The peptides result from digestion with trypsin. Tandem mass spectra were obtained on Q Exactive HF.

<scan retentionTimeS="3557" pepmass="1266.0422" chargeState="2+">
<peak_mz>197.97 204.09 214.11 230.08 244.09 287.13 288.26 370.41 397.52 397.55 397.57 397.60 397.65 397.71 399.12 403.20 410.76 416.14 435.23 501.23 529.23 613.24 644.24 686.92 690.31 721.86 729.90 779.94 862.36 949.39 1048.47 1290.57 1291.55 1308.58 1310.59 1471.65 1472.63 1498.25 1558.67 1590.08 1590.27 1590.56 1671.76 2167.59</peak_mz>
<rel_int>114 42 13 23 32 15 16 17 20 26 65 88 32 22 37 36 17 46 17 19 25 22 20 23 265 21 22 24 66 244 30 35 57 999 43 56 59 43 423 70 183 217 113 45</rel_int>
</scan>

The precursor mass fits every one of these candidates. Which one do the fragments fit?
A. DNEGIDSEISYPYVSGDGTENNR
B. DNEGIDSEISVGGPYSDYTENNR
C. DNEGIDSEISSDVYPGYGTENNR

Final answer: A, DNEGIDSEISYPYVSGDGTENNR. The b and y ions that match come to 13 for A, 8 for B and 9 for C.

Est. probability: 99%
Assigned peaks: y12 1308.58; y14 1558.67; y6 690.31; y9 949.39; y15 1671.76; y8 862.36; y12-NH3 1291.55; y13 1471.65; b4 416.14; b4-NH3 399.12; y3 403.20; y12-H2O 1290.57; internal NE 244.09; y10 1048.47; b5 529.23; b2 230.08; b6 644.24; a5 501.23